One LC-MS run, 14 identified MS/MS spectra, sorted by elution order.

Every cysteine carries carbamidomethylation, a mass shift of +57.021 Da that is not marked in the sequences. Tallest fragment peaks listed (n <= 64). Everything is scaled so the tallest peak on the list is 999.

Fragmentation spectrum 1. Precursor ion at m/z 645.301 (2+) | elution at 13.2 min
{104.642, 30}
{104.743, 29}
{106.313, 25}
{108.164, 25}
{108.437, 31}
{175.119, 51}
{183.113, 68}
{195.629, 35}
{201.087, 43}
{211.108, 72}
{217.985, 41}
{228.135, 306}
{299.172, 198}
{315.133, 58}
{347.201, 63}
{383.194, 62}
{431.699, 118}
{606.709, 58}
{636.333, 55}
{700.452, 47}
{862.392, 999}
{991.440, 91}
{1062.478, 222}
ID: INAEPSESDTAR - fairly confident, 90%
Bonds covered: 5 of 11; Stretches of unproven order: I1-N2, P5-D9, T10-A11
Fragment annotation: 175.119 is y1+; 347.201 is y3+; 862.392 is y8+; 431.699 is y8++; 991.440 is y9+; 1062.478 is y10+; 228.135 is b2+; 299.172 is b3+; 211.108 is b2-NH3+; 201.087 is AE internal; 315.133 is NAE internal

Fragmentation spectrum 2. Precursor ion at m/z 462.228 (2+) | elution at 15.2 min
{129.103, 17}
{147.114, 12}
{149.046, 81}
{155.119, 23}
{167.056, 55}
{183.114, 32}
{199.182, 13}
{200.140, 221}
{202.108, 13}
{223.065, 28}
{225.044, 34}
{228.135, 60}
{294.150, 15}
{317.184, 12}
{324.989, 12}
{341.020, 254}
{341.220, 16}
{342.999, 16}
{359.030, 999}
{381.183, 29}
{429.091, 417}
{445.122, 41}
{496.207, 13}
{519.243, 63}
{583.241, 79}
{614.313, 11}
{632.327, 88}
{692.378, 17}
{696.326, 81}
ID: NLISDSM(+15.99)K - confident, 99%
Bonds covered: 6 of 7; Stretches of unproven order: N1-L2
Fragment annotation: 147.114 is y1+; 294.150 is y2+; 381.183 is y3+; 496.207 is y4+; 583.241 is y5+; 696.326 is y6+; 228.135 is b2+; 341.220 is b3+; 129.103 is y1-H2O+; 317.184 is y3-CH4SO+; 519.243 is y5-CH4SO+; 632.327 is y6-CH4SO+; 200.140 is a2+

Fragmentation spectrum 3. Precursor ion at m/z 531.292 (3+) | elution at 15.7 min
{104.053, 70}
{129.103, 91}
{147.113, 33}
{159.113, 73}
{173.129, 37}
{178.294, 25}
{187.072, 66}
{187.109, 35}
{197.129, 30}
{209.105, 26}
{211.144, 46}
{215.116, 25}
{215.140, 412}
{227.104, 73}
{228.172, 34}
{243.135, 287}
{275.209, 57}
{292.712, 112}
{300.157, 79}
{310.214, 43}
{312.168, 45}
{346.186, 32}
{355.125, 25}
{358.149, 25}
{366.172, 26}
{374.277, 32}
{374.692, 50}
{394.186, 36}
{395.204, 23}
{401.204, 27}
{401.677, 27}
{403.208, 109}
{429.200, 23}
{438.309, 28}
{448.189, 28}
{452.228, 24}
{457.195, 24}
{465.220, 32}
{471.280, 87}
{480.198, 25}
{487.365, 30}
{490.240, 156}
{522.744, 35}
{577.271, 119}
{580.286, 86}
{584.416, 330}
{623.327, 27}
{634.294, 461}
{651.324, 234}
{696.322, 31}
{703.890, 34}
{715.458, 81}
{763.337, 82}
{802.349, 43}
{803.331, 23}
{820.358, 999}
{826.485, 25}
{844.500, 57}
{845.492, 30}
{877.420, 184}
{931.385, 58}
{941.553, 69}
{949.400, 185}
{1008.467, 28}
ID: SVAHGQAPEMPLVKK - confident, 99%
Bonds covered: 12 of 14; Stretches of unproven order: S1-V2, A3-H4
Fragment annotation: 147.113 is y1+; 275.209 is y2+; 374.277 is y3+; 487.365 is y4+; 584.416 is y5+; 292.712 is y5++; 715.458 is y6+; 844.500 is y7+; 941.553 is y8+; 471.280 is y8++; 187.109 is b2+; 395.204 is b4+; 452.228 is b5+; 580.286 is b6+; 651.324 is b7+; 374.692 is b8++; 877.420 is b9+; 1008.467 is b10+; 129.103 is y1-H2O+; 826.485 is y7-H2O+; 634.294 is b7-NH3+; 159.113 is a2+; 623.327 is a7+; 310.214 is PLV internal; 394.186 is AHGQ internal; 438.309 is PLVK internal; 104.053 is imm. M

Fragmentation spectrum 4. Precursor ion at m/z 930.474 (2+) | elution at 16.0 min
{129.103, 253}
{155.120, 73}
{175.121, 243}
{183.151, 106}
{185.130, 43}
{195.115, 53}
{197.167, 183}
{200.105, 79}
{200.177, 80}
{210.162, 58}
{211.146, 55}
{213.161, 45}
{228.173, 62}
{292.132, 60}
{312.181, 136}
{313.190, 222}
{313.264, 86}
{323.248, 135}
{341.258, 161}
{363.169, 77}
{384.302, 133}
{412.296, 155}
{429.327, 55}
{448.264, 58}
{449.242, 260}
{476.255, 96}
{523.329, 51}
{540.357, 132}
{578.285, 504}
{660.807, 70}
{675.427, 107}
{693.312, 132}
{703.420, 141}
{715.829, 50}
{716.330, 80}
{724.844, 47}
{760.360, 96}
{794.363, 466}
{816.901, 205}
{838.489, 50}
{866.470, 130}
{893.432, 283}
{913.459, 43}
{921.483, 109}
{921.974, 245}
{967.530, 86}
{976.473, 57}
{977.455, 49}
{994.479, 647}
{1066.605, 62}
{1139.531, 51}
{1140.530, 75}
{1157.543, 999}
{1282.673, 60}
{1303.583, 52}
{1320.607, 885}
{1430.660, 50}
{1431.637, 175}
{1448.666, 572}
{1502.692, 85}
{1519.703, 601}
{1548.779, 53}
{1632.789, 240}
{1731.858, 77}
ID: KVLAQYYTVTDEHHR - confident, 99%
Bonds covered: 14 of 14; Stretches of unproven order: none
Fragment annotation: 175.121 is y1+; 312.181 is y2+; 449.242 is y3+; 578.285 is y4+; 693.312 is y5+; 794.363 is y6+; 893.432 is y7+; 994.479 is y8+; 1157.543 is y9+; 1320.607 is y10+; 660.807 is y10++; 1448.666 is y11+; 724.844 is y11++; 1519.703 is y12+; 760.360 is y12++; 1632.789 is y13+; 816.901 is y13++; 1731.858 is y14+; 228.173 is b2+; 341.258 is b3+; 412.296 is b4+; 540.357 is b5+; 703.420 is b6+; 967.530 is b8+; 1066.605 is b9+; 1282.673 is b11+; 1548.779 is b13+; 976.473 is y8-H2O+; 977.455 is y8-NH3+; 1139.531 is y9-H2O+; 1140.530 is y9-NH3+; 1303.583 is y10-NH3+; 1430.660 is y11-H2O+; 1431.637 is y11-NH3+; 715.829 is y11-H2O++; 716.330 is y11-NH3++; 1502.692 is y12-NH3+; 210.162 is b2-H2O+; 211.146 is b2-NH3+; 323.248 is b3-H2O+; 523.329 is b5-NH3+; 200.177 is a2+; 313.264 is a3+; 384.302 is a4+; 675.427 is a6+; 921.483 is parent-H2O++; 921.974 is parent-NH3++; 185.130 is LA internal; 200.105 is AQ internal; 213.161 is VL internal; 292.132 is QY internal; 313.190 is LAQ internal; 363.169 is AQY internal; 476.255 is LAQY internal

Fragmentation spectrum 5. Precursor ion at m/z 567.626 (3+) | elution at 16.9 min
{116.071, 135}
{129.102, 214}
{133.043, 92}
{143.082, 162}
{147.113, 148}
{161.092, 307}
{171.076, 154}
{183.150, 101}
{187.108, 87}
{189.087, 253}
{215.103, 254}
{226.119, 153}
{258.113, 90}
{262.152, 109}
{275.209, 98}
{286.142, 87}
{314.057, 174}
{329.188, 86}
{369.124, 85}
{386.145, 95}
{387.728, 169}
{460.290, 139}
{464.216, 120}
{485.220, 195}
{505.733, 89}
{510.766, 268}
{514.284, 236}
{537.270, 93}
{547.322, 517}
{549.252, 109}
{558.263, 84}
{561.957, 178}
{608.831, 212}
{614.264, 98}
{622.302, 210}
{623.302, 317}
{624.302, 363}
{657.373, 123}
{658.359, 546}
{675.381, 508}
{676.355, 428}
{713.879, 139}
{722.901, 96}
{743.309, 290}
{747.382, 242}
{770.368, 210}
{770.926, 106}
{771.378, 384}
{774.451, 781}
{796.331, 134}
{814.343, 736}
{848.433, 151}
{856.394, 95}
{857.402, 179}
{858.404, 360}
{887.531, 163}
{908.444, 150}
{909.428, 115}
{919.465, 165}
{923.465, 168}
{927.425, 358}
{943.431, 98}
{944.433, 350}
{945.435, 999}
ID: CPQVEEAIVQSGQKK - confident, 99%
Bonds covered: 12 of 14; Stretches of unproven order: P2-Q3, G12-Q13
Fragment annotation: 147.113 is y1+; 275.209 is y2+; 460.290 is y4+; 547.322 is y5+; 675.381 is y6+; 774.451 is y7+; 387.728 is y7++; 887.531 is y8+; 608.831 is y11++; 658.359 is y12++; 770.926 is y14++; 514.284 is y14+++; 386.145 is b3+; 485.220 is b4+; 614.264 is b5+; 743.309 is b6+; 814.343 is b7+; 927.425 is b8+; 129.102 is y1-H2O+; 657.373 is y6-H2O+; 329.188 is y6-H2O++; 713.879 is y13-NH3++; 369.124 is b3-NH3+; 796.331 is b7-H2O+; 909.428 is b8-H2O+; 133.043 is a1+; 561.957 is parent-NH3+++; 226.119 is PQ internal

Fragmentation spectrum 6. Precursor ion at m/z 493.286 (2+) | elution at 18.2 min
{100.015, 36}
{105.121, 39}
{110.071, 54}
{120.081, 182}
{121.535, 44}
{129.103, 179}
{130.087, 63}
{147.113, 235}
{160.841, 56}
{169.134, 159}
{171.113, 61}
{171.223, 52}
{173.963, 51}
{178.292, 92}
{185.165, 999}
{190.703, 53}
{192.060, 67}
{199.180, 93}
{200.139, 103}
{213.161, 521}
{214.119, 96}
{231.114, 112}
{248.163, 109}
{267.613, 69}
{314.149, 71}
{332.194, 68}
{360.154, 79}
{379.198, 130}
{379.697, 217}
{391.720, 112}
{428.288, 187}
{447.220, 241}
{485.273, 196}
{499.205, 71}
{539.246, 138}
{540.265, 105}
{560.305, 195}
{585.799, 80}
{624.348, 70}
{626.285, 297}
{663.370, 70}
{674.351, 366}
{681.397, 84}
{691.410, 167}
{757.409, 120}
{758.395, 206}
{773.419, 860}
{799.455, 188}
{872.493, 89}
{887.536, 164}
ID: LVVNIDNAK - confident, 99%
Bonds covered: 7 of 8; Stretches of unproven order: N7-A8
Fragment annotation: 147.113 is y1+; 332.194 is y3+; 447.220 is y4+; 560.305 is y5+; 674.351 is y6+; 773.419 is y7+; 872.493 is y8+; 213.161 is b2+; 129.103 is y1-H2O+; 130.087 is y1-NH3+; 200.139 is y2-H2O+; 185.165 is a2+; 214.119 is VN internal
Likely interfering peptide: KVEQPVIEEPALK (3+), giving 428.288 is y4+; 485.273 is b4+; 681.397 is b6+; 799.455 is y7+

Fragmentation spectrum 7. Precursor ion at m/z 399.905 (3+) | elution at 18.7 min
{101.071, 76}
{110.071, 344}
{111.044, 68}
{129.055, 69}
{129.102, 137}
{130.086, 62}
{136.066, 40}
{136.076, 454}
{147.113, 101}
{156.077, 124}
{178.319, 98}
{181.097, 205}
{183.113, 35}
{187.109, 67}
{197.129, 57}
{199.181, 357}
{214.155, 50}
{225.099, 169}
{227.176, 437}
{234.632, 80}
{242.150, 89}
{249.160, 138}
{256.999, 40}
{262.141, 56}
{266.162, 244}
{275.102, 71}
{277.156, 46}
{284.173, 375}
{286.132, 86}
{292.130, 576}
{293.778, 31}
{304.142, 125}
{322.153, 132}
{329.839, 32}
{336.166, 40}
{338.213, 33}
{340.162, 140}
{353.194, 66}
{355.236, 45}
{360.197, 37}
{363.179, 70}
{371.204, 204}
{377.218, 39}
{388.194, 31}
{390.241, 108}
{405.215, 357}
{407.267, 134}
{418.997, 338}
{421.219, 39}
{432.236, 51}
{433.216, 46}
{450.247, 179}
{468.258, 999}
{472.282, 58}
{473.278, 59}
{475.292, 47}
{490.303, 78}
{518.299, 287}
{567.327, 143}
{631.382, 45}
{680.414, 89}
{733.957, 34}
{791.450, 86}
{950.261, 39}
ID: ILYQIVPSHK - confident, 99%
Bonds covered: 8 of 9; Stretches of unproven order: none
Fragment annotation: 147.113 is y1+; 284.173 is y2+; 371.204 is y3+; 468.258 is y4+; 234.632 is y4++; 567.327 is y5+; 680.414 is y6+; 227.176 is b2+; 390.241 is b3+; 518.299 is b4+; 631.382 is b5+; 129.102 is y1-H2O+; 130.086 is y1-NH3+; 266.162 is y2-H2O+; 353.194 is y3-H2O+; 450.247 is y4-H2O+; 791.450 is y7-NH3+; 199.181 is a2+; 490.303 is a4+; 197.129 is VP internal; 214.155 is QI-CO internal; 225.099 is SH internal; 242.150 is QI internal; 249.160 is LY-CO internal; 277.156 is LY internal; 292.130 is YQ internal; 304.142 is PSH-H2O internal; 322.153 is PSH internal; 405.215 is LYQ internal; 421.219 is VPSH internal; 101.071 is imm. Q; 110.071 is imm. H; 136.076 is imm. Y

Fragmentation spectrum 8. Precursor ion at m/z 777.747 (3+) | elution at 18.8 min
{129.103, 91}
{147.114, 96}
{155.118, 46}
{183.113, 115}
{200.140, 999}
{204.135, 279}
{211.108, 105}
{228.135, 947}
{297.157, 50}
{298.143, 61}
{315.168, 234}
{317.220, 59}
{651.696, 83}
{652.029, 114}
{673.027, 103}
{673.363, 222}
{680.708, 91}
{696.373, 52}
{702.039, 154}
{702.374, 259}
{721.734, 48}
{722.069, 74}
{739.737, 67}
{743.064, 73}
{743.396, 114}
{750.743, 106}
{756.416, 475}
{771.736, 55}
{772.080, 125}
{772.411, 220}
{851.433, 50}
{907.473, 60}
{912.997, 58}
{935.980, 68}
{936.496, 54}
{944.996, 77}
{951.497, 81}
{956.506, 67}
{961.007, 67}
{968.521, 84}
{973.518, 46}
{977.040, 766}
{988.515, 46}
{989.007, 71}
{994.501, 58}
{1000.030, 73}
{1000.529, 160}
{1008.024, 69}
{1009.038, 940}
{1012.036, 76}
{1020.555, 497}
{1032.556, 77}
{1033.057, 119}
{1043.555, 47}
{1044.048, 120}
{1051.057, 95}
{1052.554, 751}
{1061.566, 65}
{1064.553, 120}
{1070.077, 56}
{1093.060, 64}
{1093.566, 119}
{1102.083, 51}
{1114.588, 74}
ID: NLSPSFSRPASTIARPNM(+15.99)ALGK - fairly confident, 90%
Bonds covered: 8 of 21; Stretches of unproven order: P4-P9, A10-I13, A14-A19
Fragment annotation: 147.114 is y1+; 204.135 is y2+; 317.220 is y3+; 973.518 is y9+; 673.363 is y13++; 1009.038 is y19++; 673.027 is y19+++; 1052.554 is y20++; 702.039 is y20+++; 739.737 is y21+++; 228.135 is b2+; 315.168 is b3+; 1008.024 is b19++; 1064.553 is b20++; 1093.060 is b21++; 129.103 is y1-H2O+; 956.506 is y9-NH3+; 951.497 is y18-H2O++; 977.040 is y19-CH4SO++; 1000.030 is y19-H2O++; 1000.529 is y19-NH3++; 1020.555 is y20-CH4SO++; 1043.555 is y20-H2O++; 1044.048 is y20-NH3++; 211.108 is b2-NH3+; 297.157 is b3-H2O+; 298.143 is b3-NH3+; 200.140 is a2+; 756.416 is parent-CH4SO+++; 771.736 is parent-H2O+++; 772.080 is parent-NH3+++; 702.374 is y20+++ isotope; 772.411 is parent-NH3+++ isotope; 1093.566 is b21++ isotope

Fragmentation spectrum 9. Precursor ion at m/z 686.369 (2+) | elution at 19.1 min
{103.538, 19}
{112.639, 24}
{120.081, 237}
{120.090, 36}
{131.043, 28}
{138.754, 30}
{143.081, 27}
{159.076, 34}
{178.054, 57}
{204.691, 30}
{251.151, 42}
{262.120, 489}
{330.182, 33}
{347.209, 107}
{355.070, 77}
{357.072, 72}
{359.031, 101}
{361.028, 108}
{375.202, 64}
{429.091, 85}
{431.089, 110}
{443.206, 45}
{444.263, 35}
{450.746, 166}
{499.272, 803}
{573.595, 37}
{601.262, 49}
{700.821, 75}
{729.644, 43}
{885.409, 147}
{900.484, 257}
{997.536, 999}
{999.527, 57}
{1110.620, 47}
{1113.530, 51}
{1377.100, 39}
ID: GGFLPPEEIKER - fairly confident, 90%
Bonds covered: 3 of 11; Stretches of unproven order: G1-F3, P6-R12
Fragment annotation: 900.484 is y7+; 450.746 is y7++; 997.536 is y8+; 499.272 is y8++; 1110.620 is y9+; 262.120 is b3+; 375.202 is b4+; 347.209 is a4+; 120.081 is imm. F

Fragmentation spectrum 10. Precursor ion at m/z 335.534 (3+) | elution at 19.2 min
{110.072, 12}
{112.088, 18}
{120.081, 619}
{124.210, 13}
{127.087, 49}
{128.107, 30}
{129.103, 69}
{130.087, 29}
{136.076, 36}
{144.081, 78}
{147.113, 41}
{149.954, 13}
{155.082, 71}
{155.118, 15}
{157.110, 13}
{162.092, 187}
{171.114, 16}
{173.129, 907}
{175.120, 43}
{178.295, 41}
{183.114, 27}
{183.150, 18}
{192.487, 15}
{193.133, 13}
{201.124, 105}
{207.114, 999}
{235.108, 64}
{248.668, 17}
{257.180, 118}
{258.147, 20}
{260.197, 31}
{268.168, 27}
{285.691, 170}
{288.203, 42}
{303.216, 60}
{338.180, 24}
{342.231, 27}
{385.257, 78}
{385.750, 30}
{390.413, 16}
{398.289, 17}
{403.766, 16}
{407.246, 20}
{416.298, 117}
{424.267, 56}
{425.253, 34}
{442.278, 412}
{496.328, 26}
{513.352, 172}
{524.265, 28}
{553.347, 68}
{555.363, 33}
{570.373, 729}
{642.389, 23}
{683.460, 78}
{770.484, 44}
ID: SFSLGPLRK - confident, 99%
Bonds covered: 7 of 8; Stretches of unproven order: S1-F2
Fragment annotation: 147.113 is y1+; 303.216 is y2+; 416.298 is y3+; 513.352 is y4+; 257.180 is y4++; 570.373 is y5+; 285.691 is y5++; 683.460 is y6+; 342.231 is y6++; 770.484 is y7+; 385.750 is y7++; 235.108 is b2+; 129.103 is y1-H2O+; 130.087 is y1-NH3+; 398.289 is y3-H2O+; 496.328 is y4-NH3+; 248.668 is y4-NH3++; 553.347 is y5-NH3+; 207.114 is a2+; 127.087 is GP-CO internal; 155.082 is GP internal; 171.114 is LG internal; 173.129 is SL-CO internal; 183.114 is SL-H2O internal; 201.124 is SL internal; 258.147 is SLG internal; 268.168 is LGP internal; 424.267 is GPLR internal; 112.088 is imm. R-NH3; 120.081 is imm. F

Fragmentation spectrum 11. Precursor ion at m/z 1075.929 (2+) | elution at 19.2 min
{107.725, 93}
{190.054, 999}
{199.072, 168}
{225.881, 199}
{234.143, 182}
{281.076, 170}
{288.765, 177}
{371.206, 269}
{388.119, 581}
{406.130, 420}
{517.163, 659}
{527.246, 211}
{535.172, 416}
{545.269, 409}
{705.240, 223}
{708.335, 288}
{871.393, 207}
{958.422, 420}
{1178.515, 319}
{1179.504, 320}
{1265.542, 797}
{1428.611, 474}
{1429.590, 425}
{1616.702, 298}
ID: (+42.01)-M(+15.99)DTESTYSGYSYYSSHSK - confident, 99%
Bonds covered: 12 of 17; Stretches of unproven order: D2-T3, S5-T6, G9-Y10, S17-K18
Fragment annotation: 234.143 is y2+; 371.206 is y3+; 545.269 is y5+; 708.335 is y6+; 871.393 is y7+; 958.422 is y8+; 1178.515 is y10+; 1265.542 is y11+; 1428.611 is y12+; 1616.702 is y14+; 190.054 is b1+; 406.130 is b3+; 535.172 is b4+; 388.119 is b3-H2O+; 517.163 is b4-H2O+; 705.240 is b6-H2O+

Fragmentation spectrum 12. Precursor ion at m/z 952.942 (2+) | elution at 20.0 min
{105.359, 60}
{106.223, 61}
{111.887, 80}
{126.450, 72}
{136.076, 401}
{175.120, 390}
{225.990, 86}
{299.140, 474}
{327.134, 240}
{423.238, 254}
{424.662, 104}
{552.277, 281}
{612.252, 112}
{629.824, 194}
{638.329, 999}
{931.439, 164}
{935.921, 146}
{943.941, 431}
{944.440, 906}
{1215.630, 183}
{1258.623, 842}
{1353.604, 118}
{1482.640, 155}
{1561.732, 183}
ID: YYSSEPNNLREEFTR - fairly confident, 90%
Bonds covered: 5 of 14; Stretches of unproven order: S3-E5, P6-E11, F13-T14
Fragment annotation: 175.120 is y1+; 423.238 is y3+; 552.277 is y4+; 638.329 is y10++; 327.134 is b2+; 1353.604 is b11+; 1482.640 is b12+; 1258.623 is y10-NH3+; 629.824 is y10-NH3++; 1561.732 is y13-NH3+; 299.140 is a2+; 943.941 is parent-H2O++; 944.440 is parent-NH3++; 136.076 is imm. Y

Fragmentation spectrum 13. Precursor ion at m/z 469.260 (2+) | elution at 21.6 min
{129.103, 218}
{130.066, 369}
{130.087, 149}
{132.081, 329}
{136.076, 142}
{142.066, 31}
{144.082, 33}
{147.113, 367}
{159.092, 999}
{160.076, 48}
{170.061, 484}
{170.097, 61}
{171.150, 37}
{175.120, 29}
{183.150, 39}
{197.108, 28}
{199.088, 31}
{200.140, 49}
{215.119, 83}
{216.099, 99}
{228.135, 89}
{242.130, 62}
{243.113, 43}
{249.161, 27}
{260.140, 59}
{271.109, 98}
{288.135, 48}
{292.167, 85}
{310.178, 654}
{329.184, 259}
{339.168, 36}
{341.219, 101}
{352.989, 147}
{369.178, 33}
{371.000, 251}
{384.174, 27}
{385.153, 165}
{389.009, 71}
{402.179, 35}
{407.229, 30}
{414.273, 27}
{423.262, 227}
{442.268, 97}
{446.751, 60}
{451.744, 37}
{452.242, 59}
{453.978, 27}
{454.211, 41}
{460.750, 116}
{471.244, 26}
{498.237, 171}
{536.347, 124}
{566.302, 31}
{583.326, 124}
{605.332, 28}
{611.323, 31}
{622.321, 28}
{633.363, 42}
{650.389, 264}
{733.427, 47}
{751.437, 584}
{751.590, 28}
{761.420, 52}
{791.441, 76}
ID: WTNLLYK - confident, 99%
Bonds covered: 6 of 6; Stretches of unproven order: none
Fragment annotation: 147.113 is y1+; 310.178 is y2+; 423.262 is y3+; 536.347 is y4+; 650.389 is y5+; 751.437 is y6+; 288.135 is b2+; 402.179 is b3+; 129.103 is y1-H2O+; 130.087 is y1-NH3+; 292.167 is y2-H2O+; 633.363 is y5-NH3+; 733.427 is y6-H2O+; 385.153 is b3-NH3+; 498.237 is b4-NH3+; 611.323 is b5-NH3+; 260.140 is a2+; 460.750 is parent-NH3++; 200.140 is NL-CO internal; 216.099 is TN internal; 228.135 is NL internal; 329.184 is TNL internal; 341.219 is NLL internal; 442.268 is TNLL internal; 136.076 is imm. Y; 159.092 is imm. W

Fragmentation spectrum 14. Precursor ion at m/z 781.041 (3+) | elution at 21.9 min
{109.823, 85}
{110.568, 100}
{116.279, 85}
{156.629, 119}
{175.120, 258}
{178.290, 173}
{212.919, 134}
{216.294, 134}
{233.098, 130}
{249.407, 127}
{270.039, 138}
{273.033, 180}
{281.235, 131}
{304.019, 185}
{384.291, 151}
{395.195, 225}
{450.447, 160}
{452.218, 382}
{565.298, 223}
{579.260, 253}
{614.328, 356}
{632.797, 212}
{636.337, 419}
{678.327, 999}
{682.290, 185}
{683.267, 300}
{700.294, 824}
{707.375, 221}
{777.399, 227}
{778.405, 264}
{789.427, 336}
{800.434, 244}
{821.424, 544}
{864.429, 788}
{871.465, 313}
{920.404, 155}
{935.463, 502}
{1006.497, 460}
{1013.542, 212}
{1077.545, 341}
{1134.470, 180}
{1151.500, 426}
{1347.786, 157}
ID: AGQEEGQPPAEGLAAASVVM(+15.99)AADR - fairly confident, 90%
Bonds covered: 10 of 23; Stretches of unproven order: A1-Q7, P8-G12, M20-D23
Fragment annotation: 175.120 is y1+; 579.260 is y5+; 678.327 is y6+; 777.399 is y7+; 864.429 is y8+; 935.463 is y9+; 1006.497 is y10+; 1077.545 is y11+; 821.424 is y17++; 700.294 is b7+; 1151.500 is b12+; 614.328 is y6-CH4SO+; 800.434 is y8-CH4SO+; 871.465 is y9-CH4SO+; 1013.542 is y11-CH4SO+; 789.427 is y17-CH4SO++; 682.290 is b7-H2O+; 683.267 is b7-NH3+; 1134.470 is b12-NH3+; 395.195 is PPAE internal; 452.218 is PPAEG internal; 565.298 is PPAEGL internal

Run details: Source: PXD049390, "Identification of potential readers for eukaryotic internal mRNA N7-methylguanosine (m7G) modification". Organism(s): Homo sapiens. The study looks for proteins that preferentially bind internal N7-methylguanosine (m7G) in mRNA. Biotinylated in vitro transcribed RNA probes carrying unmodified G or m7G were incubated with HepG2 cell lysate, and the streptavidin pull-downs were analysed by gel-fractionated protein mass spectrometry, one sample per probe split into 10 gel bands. Conditions of this sample: strain: HepG2; material: cell lysate; extract: biotinylated RNA probe streptavidin pull-down; fraction: gel band 05. Peptides were generated by digestion with trypsin. These spectra were measured on Orbitrap Fusion Lumos.